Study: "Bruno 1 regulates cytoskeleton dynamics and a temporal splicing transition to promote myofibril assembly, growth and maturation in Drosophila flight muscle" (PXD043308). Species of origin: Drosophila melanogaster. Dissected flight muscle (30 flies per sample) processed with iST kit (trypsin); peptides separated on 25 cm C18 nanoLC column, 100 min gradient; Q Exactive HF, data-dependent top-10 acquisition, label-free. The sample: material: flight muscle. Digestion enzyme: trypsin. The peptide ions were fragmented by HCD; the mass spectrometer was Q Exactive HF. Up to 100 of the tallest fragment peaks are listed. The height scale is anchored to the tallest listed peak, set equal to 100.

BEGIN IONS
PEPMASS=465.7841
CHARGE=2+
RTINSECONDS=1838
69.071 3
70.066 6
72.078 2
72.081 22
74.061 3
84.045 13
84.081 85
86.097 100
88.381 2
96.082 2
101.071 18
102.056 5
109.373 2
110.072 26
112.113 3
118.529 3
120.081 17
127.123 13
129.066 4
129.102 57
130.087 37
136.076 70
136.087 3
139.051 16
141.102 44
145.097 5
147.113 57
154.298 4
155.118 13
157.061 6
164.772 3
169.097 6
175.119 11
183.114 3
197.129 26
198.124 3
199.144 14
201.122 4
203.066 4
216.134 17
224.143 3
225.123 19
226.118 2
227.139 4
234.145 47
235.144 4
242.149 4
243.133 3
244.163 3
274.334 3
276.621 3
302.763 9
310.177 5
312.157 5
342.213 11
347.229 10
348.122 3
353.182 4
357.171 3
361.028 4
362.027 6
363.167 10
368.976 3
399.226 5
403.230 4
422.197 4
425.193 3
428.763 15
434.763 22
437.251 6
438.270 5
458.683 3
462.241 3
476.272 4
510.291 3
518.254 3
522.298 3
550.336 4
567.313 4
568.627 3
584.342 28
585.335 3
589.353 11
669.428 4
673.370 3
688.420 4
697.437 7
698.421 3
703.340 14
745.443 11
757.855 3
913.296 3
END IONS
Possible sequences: {"K(+57.02)GVLEISK": 0.75, "(+57.02)-KGVLEISK": 0.15}
Precursor neutral mass: 929.554 Da
Ion assignments for the first candidate:
mz,ion
86.097,Imm-L/I
84.081,Imm-K-NH3
129.102,y1-H2O
147.113,y1
234.145,y2
130.087,y1-NH3
584.342,b5
72.081,Imm-V
216.134,y2-H2O
84.045,Imm-E-H2O
342.213,b3
745.443,y7
589.353,y5
347.229,y3
438.270,b4-NH3
102.056,Imm-E
399.226,int. GVLE
476.272,y4
688.420,y6
567.313,b5-NH3
226.118,b2-NH3